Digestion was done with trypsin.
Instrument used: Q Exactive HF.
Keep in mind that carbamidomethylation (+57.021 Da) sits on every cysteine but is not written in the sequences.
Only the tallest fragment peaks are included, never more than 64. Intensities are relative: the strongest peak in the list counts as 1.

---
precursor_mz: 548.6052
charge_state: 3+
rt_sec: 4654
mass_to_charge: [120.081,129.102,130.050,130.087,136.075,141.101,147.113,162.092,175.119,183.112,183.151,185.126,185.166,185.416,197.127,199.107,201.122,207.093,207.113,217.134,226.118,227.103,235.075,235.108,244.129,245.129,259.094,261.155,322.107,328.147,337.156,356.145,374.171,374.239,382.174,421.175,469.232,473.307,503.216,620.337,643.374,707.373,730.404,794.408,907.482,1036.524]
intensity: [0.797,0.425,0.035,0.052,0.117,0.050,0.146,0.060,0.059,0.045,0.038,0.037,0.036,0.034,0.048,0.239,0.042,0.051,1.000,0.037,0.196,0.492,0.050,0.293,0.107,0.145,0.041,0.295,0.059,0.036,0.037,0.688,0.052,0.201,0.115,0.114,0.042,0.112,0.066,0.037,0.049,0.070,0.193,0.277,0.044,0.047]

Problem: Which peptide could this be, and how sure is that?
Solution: SFFPEEISSM[+15.9949]VLNK
Probability: 0.99
Other contenders: none

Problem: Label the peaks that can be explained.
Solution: F immonium (120.08), y1-18 (129.10), y1-17 (130.09), y1 (147.11), internal IS-18 (183.11), internal PE-28 (199.11), internal IS (201.12), a2 (207.11), internal FP-28 (217.13), internal PE (227.10), internal SM[+15.9949] (235.08), b2 (235.11), y2-17 (244.13), internal FP (245.13), internal EE (259.09), y2 (261.16), internal SSM[+15.9949] (322.11), internal PEE (356.15), internal FPE (374.17), y3 (374.24), b3 (382.17), internal SSM[+15.9949]V (421.18), y4 (473.31), internal FPEE (503.22), y5 (620.34), y6-64 (643.37), y6 (707.37), y7-64 (730.40), y7 (794.41), y8 (907.48), y9 (1036.52)

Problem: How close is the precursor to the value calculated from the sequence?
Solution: Since the calculated m/z is 548.6044, the error works out to +1.5 ppm.